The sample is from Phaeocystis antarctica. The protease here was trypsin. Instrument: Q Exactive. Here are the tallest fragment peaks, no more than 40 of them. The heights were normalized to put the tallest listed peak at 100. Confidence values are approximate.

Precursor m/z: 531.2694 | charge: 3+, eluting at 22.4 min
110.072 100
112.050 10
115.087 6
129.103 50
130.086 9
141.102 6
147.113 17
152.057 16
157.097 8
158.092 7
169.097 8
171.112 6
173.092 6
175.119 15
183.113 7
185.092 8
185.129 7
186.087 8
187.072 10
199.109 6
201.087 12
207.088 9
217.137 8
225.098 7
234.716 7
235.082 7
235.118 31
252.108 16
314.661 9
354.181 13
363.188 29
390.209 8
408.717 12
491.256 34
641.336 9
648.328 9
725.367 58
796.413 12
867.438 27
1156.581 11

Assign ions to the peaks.
175.119 -> y1, 390.209 -> y4, 491.256 -> y5, 314.661 -> y6++, 796.413 -> y8, 1156.581 -> y12, 252.108 -> b2, 725.367 -> b7, 363.188 -> b7++, 867.438 -> b9, 158.092 -> y1-NH3, 235.082 -> b2-NH3, 354.181 -> b7-H2O++, 141.102 -> int. AP-CO, 169.097 -> int. AP, 173.092 -> int. TA, 185.129 -> int. AL, 186.087 -> int. NA, 235.118 -> int. PH, 110.072 -> imm H

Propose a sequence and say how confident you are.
{"HNALSTTAAPHTAGSR": "99%"}

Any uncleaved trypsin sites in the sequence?
Missed sites: 0.

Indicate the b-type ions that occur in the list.
b2, b7 and b9.